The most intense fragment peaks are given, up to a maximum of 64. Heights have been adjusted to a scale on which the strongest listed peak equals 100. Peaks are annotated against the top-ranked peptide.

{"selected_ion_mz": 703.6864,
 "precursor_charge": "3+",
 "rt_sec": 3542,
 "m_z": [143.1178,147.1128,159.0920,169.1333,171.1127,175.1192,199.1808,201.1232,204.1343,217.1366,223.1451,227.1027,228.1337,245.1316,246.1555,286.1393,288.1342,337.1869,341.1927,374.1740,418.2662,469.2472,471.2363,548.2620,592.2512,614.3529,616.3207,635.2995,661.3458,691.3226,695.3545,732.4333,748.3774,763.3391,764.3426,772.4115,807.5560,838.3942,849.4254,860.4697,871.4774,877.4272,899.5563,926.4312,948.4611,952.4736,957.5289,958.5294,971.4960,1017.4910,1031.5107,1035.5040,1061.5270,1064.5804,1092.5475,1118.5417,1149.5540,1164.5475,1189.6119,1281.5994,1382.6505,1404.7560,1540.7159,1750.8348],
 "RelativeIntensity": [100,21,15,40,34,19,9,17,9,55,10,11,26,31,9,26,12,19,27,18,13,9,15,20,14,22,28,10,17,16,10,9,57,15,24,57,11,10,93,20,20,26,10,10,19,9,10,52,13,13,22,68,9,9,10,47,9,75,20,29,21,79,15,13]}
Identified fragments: 147.1128 is y1, 204.1343 is y2, 341.1927 is y3, 469.2472 is y4, 616.3207 is y5, 772.4115 is y7, 871.4774 is y8, 1031.5107 is y9, 1118.5417 is y10, 1281.5994 is y11, 1382.6505 is y12, 1540.7159 is y14, 171.1127 is b2, 228.1337 is b3, 1750.8348 is b17-H2O, 143.1178 is a2, 286.1393 is internal GID
ID: AVGIDLGTTYSC(cam)VGVFQHGK
Conf.: almost certain
PTMs: carbamidomethylation on C12
Elemental formula: C93H145N25O29S
Theoretical neutral mass: 2108.0361 Da
Mass error: +0.6 ppm
Backbone bonds with an ion: 14 of 19
Source protein: Heat shock cognate 71 kDa protein (HSPA8, P11142)
Precursor neutral mass: 2108.037 Da
Specificity: one end was not made by the enzyme

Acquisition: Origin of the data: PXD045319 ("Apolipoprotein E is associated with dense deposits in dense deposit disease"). Source organism: Homo sapiens. FFPE kidney sections; glomeruli laser-microdissected, heat-extracted in Tris/zwittergent, reduced (TCEP), alkylated, trypsin/LysC digested; nanoLC C18 80-min gradient, DDA on Orbitrap Exploris 480 or Q Exactive HF. Sample details: material: laser-microdissected glomeruli (FFPE kidney biopsy); clinical group: dense deposit disease. Proteolysis was carried out with trypsin.